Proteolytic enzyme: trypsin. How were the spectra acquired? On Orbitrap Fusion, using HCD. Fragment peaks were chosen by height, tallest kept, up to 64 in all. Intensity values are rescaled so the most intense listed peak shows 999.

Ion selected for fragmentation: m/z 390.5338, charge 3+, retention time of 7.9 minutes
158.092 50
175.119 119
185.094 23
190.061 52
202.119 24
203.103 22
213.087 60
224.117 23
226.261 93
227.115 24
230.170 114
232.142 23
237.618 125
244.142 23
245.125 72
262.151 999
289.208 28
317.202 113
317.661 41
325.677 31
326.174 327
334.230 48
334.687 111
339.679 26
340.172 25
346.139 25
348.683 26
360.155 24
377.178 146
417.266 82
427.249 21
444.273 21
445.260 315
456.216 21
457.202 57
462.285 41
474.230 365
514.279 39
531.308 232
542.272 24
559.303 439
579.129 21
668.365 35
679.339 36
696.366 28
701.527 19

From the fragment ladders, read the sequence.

A neutral mass of 1168.580 Da follows from the precursor at m/z 390.5338 with charge 3+.

In the y series, reading runs from the C-terminus and begins at water plus a proton (19.018):
y1 175.119: +156.101 = R
y2 262.151: +87.032 = S
y3 377.178: +115.027 = D
y4 474.230: +97.052 = P
MH+ minus the last y ion: 695.36 = residues not identified by this step

b series read N-terminus first; origin at a proton (1.007):
b1 317.202: +316.195 = S with the terminal +229.16
b2 445.260: +128.058 = Q
b3 559.303: +114.043 = N
b4 696.366: +137.063 = H

Match: [+229.1629]-SQNHPDSR, calculated mass 1168.579 Da.

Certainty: almost certain, 99%
Peak annotations:
| m/z | ion |
|---|---|
| 262.151 | y2 |
| 559.303 | b3 |
| 474.230 | y4 |
| 445.260 | b2 |
| 531.308 | a3 |
| 377.178 | y3 |
| 237.618 | y4++ |
| 175.119 | y1 |
| 230.170 | cleaved tag |
| 317.202 | b1 |
| 417.266 | a2 |
| 245.125 | y2-NH3 |
| 213.087 | int PD |
| 457.202 | y4-NH3 |
| 158.092 | y1-NH3 |
| 679.339 | b4-NH3 |
| 668.365 | a4 |
| 289.208 | a1 |
| 696.366 | b4 |
| 348.683 | b4++ |
| 339.679 | b4-H2O++ |
| 340.172 | b4-NH3++ |
| 542.272 | b3-NH3 |
| 244.142 | y2-H2O |
| 185.094 | int PD-CO |
| 427.249 | b2-H2O |
| 456.216 | y4-H2O |